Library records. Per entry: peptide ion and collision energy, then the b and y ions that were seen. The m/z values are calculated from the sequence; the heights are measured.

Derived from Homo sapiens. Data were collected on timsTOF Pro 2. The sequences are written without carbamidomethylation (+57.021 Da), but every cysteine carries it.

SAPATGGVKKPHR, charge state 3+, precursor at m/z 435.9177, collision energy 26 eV
  312.178 [49] y2
  409.231 [57] y3
  411.259 [45] y7++
  439.770 [26] y8++
  490.293 [29] y9++
  525.812 [41] y10++
  537.326 [44] y4
  574.338 [100] y11++
  609.857 [38] y12++
  665.421 [38] y5
  769.420 [17] b9
  821.510 [45] y7
  878.532 [32] y8
  979.580 [6] y9

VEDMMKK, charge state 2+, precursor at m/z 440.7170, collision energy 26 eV
  229.118 [15] b2
  275.208 [24] y2
  406.248 [20] y3
  475.186 [24] b4
  537.289 [42] y4
  606.226 [19] b5
  652.316 [94] y5
  781.358 [100] y6

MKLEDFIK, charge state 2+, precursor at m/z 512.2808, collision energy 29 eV
  260.143 [39] b2
  373.227 [23] b3
  407.265 [48] y3
  522.292 [85] y4
  617.296 [52] b5
  764.365 [23] b6
  764.419 [43] y6
  877.449 [9] b7
  892.514 [100] y7

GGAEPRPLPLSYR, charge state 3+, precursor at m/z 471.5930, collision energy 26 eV
  315.130 [17] b4
  318.179 [31] y5++
  333.172 [39] b7++
  389.714 [44] b8++
  425.214 [26] y3
  538.298 [47] y4
  549.825 [100] y9++
  568.284 [21] b6
  614.346 [56] y10++
  619.830 [22] b12++
  635.351 [55] y5
  649.864 [93] y11++
  678.375 [31] y12++
  748.435 [22] y6
  778.421 [18] b8
  845.488 [40] y7

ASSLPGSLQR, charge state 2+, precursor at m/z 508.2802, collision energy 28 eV
  246.108 [7] b3
  303.178 [9] y2
  359.193 [9] b4
  503.294 [9] y4
  560.315 [17] y5
  657.368 [100] y6
  713.383 [10] b8
  770.452 [9] y7
  857.484 [13] y8
  944.516 [7] y9

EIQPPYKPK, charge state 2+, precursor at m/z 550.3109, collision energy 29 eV
  243.134 [8] b2
  244.166 [22] y2
  371.193 [19] b3
  468.245 [18] b4
  535.324 [13] y4
  632.377 [21] y5
  728.361 [6] b6
  729.429 [100] y6
  856.456 [8] b7
  857.488 [23] y7
  953.509 [2] b8

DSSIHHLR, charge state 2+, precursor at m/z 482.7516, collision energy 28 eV
  288.203 [23] y2
  290.098 [36] b3
  425.262 [39] y3
  540.241 [26] b5
  562.321 [100] y4
  675.405 [6] y5
  677.300 [15] b6
  762.437 [31] y6
  790.384 [27] b7
  849.469 [21] y7

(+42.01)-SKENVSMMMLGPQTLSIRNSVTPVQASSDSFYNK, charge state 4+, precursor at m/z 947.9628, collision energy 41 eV
  658.320 [51] y5
  815.391 [56] y15++
  845.404 [100] b15++
  872.413 [41] y16++
  945.462 [57] b17++
  947.411 [55] y8
  949.412 [10] b8
  950.463 [50] y17++
  1173.584 [63] b21++

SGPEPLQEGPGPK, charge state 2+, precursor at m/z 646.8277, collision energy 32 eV
  242.114 [20] b3
  244.166 [15] y2
  371.156 [32] b4
  398.240 [14] y4
  455.261 [19] y5
  468.209 [7] b5
  581.293 [8] b6
  584.304 [18] y6
  709.352 [13] b7
  712.362 [28] y7
  825.446 [20] y8
  838.394 [7] b8
  895.416 [18] b9
  922.499 [100] y9
  1051.542 [15] y10
  1148.595 [13] y11

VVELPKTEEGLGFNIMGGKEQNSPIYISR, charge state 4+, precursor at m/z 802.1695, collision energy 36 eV
  262.151 [52] y2
  328.187 [16] b3
  441.271 [31] b4
  475.259 [19] y8++
  538.298 [22] y4
  538.324 [20] b5
  539.288 [44] y9++
  598.332 [34] b11++
  626.843 [27] b12++
  651.382 [40] y5
  696.367 [28] y12++
  700.377 [63] b13++
  724.878 [18] y13++
  748.435 [25] y6
  757.398 [19] b14++
  790.398 [100] y14++
  813.940 [22] b15++
  835.467 [19] y7
  846.941 [23] y15++
  896.509 [18] b8
  903.962 [64] y16++
  907.971 [26] b17++
  949.510 [6] y8
  977.496 [32] y17++
  1006.007 [31] y18++
  1025.551 [18] b9
  1062.549 [12] y19++
  1065.051 [19] b20++
  1077.569 [21] y9
  1082.573 [14] b10
  1195.657 [21] b11
  1206.611 [17] y10
  1229.618 [36] b23++
  1252.678 [5] b12

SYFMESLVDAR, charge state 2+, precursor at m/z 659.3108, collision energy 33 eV
  246.156 [29] y2
  251.103 [68] b2
  361.183 [22] y3
  398.171 [41] b3
  460.251 [34] y4
  573.336 [59] y5
  658.254 [43] b5
  660.367 [79] y6
  745.286 [21] b6
  789.410 [86] y7
  920.451 [100] y8
  1067.519 [37] y9

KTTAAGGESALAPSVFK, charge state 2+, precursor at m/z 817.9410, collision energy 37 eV
  294.181 [69] y2
  331.198 [89] b3
  393.250 [52] y3
  402.235 [54] b4
  473.272 [80] b5
  480.282 [52] y4
  530.293 [52] b6
  577.334 [100] y5
  587.315 [57] b7
  648.372 [58] y6
  716.357 [68] b8
  761.456 [66] y7
  803.389 [30] b9
  832.493 [14] y8
  874.427 [26] b10
  919.525 [58] y9
  987.511 [13] b11
  1058.548 [12] b12
  1105.589 [45] y11
  1155.600 [11] b13
  1162.610 [88] y12
  1233.647 [35] y13
  1304.684 [63] y14
  1341.701 [30] b15
  1405.732 [25] y15
  1506.780 [68] y16

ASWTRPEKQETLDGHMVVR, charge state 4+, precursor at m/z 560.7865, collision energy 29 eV
  349.692 [44] y6++
  373.256 [100] y3
  407.205 [32] y7++
  504.296 [16] y4
  514.271 [24] y9++
  578.793 [37] y10++
  641.355 [23] y5
  642.822 [31] y11++
  657.826 [27] b11++
  698.377 [43] y6
  699.357 [5] b6
  771.391 [35] y13++
  771.881 [41] b13++
  800.392 [27] b14++
  813.404 [5] y7
  828.400 [39] b7
  868.921 [6] b15++
  1027.535 [11] y9
  1213.596 [5] b10

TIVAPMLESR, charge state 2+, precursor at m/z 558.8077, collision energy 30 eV
  215.139 [36] b2
  314.207 [49] b3
  385.245 [10] b4
  391.194 [18] y3
  504.278 [29] y4
  613.338 [9] b6
  635.318 [12] y5
  732.371 [100] y6
  803.408 [97] y7
  855.464 [28] b8
  902.476 [75] y8
  1015.560 [17] y9